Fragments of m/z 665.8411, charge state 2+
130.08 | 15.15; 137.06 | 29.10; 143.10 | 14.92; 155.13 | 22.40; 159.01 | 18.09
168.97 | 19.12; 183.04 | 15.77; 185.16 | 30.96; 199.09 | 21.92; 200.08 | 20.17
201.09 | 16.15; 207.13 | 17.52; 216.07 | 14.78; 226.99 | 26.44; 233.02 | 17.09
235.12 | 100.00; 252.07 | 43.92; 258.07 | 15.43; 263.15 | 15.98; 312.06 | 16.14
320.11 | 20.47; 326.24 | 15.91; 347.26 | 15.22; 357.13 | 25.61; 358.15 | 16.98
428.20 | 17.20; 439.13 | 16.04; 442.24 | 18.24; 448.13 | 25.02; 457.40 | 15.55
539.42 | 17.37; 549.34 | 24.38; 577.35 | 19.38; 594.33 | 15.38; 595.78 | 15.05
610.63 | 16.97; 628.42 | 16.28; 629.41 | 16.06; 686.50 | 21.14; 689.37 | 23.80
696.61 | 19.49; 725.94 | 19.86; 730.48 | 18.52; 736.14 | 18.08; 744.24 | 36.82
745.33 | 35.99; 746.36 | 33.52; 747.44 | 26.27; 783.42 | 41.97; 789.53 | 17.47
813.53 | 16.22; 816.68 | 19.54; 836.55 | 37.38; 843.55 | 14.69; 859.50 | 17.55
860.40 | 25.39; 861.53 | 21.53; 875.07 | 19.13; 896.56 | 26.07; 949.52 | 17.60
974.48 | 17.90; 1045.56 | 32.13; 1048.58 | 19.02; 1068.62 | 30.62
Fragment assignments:
  155.13 y(1) +K(+8.01)
  252.07 y(2) +P
  549.34 y(5) +TPV
  783.42 y(7) +SF
  896.56 y(8) +L
  1068.62 y(10) +GD
  263.15 b(2) +DF
  320.11 b(3) +G
  137.06 y(1)-H2O
  235.12 a(2)
Ranked matches: {"DFGDLSFTPVPK(+8.01)": 0.99}
Modified residues: a heavy SILAC label on K12 | Formula: C56[13C]6H91N11[15N]2O19 | Precursor error: -1.5 ppm | Intensity explained: 25% | Bonds covered: 7 of 11 | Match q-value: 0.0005 | Source protein: Arginase-2, mitochondrial (ARG2, P78540) | Position in protein: 67-78 | Observed mass: 1329.668 Da

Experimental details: The sample under study is from Homo sapiens. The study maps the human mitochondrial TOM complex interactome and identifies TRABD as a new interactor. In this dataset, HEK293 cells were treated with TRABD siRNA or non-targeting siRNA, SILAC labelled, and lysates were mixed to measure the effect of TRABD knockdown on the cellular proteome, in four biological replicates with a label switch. The sample: strain: HEK293 Flp-In T-REx; material: whole cell lysate; medium: SILAC DMEM high glucose with 10% dialyzed FBS; time: 72 h after siRNA transfection; silac mix: TRABD siRNA versus non-targeting siRNA. Protease: trypsin. Data were collected with HCD fragmentation on Orbitrap Ascend. Fragment masses are of low resolution, good to about 0.5 m/z.